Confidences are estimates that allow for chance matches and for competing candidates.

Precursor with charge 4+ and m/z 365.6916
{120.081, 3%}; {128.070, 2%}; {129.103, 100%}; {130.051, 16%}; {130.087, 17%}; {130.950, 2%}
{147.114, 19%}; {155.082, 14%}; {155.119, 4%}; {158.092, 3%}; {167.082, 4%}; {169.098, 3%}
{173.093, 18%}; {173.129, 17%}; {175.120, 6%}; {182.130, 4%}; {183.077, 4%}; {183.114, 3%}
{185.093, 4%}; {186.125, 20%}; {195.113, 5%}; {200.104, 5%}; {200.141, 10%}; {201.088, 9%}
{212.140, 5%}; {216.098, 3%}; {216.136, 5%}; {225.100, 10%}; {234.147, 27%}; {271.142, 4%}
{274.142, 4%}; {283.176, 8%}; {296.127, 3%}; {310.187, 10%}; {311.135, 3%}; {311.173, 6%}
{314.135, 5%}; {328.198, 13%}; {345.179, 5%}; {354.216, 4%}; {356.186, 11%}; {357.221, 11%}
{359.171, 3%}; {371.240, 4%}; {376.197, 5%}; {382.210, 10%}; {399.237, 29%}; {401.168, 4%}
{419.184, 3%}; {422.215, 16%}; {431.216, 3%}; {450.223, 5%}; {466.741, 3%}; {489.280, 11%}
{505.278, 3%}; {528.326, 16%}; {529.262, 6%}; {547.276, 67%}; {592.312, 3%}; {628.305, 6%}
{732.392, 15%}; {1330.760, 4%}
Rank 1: KAQAEAEGKPSESK
Posterior probability: 99%
Other possibilities: nothing close
PTMs: none | Calculated monoisotopic mass: 1458.7314 Da | Mass error: +4.0 ppm | Intensity explained: 72% | Cleavages seen: 9 of 13 | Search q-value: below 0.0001 | Neutral mass: 1458.737 Da | Stretches of unproven order: K1-A2, A6-E7, G8-K9, S11-E12
Annotated peaks: 129.10 -> y1-18, 130.09 -> y1-17, 147.11 -> y1, 167.08 -> int(PS-18), 173.09 -> y3-18(2+), 182.13 -> b2-18, 183.08 -> int(AE-18), 183.11 -> b2-17, 185.09 -> int(PS), 186.13 -> int(GK), 200.10 -> int(AQ), 200.14 -> b2, 201.09 -> int(AE), 216.14 -> y2-18, 234.15 -> y2, 271.14 -> int(AQA), 274.14 -> y5(2+), 283.18 -> int(GKP), 296.13 -> int(PSE-18), 310.19 -> b3-18, 311.17 -> b3-17, 314.14 -> int(PSE), 328.20 -> b3, 345.18 -> y3-18, 371.24 -> a4, 382.21 -> b4-17, 399.24 -> b4, 401.17 -> int(AEAE), 422.22 -> y8-18(2+), 450.22 -> y4, 466.74 -> y9(2+), 529.26 -> y5-18, 547.28 -> y5, 732.39 -> y7

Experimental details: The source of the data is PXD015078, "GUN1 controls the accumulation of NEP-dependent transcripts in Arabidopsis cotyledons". Organism(s): Arabidopsis thaliana. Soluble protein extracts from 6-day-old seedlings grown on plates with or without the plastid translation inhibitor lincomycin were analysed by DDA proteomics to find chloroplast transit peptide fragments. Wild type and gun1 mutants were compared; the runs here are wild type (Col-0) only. Recorded for this sample: strain: Col-0; genotype: wild type; material: seedlings (cotyledons); treatment: lincomycin; time: 6 days after sowing; extract: soluble protein fraction. Enzymatic digestion was performed using trypsin. The instrument used was Q Exactive.